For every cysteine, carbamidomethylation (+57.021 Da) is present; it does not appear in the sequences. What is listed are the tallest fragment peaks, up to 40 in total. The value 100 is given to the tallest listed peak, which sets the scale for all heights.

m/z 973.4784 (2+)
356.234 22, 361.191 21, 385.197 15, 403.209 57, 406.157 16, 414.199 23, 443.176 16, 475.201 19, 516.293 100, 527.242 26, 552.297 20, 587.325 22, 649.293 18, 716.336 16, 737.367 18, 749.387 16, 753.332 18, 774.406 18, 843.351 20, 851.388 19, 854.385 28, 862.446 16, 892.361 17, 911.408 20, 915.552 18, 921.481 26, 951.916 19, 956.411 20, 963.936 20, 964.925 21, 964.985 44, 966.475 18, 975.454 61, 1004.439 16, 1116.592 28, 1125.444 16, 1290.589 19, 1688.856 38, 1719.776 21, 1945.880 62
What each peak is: 516.293 [y4+], 403.209 [y3+], 587.325 [y5+], 1719.776 [y15+], 851.388 [y15-H2O++], 716.336 [b6+], 385.197 [y3-H2O+]
Potential peptides:
  LLQNCSDDSLNVALPMR - 90%
Intensity explained: 24% | Bond coverage: 5 of 16

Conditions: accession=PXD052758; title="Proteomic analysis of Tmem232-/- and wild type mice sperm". The sample comes from Mus musculus. Sample details: material: sperm from caudal epididymis; time: 8 weeks old; multiplexed genotypes: Tmem232 knockout and wild type. The peptides result from digestion with trypsin. What were the spectra measured on? timsTOF Pro. Processing: isotope clusters collapsed and converted to charge 1; other peaks left as measured.